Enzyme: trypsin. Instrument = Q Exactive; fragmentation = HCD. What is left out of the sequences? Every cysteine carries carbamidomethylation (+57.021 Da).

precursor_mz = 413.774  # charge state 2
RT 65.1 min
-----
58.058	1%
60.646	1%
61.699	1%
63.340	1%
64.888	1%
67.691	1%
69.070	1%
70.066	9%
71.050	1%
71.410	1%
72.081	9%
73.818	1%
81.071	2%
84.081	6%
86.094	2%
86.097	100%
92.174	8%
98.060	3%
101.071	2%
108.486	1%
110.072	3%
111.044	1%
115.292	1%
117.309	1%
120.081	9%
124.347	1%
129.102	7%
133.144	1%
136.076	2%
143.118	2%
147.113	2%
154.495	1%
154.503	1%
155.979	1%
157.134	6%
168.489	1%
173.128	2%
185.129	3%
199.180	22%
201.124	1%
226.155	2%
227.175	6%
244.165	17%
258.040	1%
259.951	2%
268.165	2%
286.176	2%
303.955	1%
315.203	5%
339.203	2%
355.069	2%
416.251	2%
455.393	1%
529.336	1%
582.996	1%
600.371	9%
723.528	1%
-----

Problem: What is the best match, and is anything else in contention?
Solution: ILAITAPK
Probability: 0.99
Lower-ranked matches: n/a

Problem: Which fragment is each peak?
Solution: y1+ 147.113, y2+ 244.165, y3+ 315.203, y4+ 416.251, y5+ 529.336, y6+ 600.371, b2+ 227.175, y1-H2O+ 129.102, y2-H2O+ 226.155, a2+ 199.180, internal-LA-CO 157.134, internal-LA 185.129, internal-AIT-H2O 268.165, internal-AIT 286.176, Imm-P 70.066, Imm-K-NH3 84.081, Imm-L/I 86.097

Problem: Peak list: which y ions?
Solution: y1, y2, y3, y4, y5 and y6.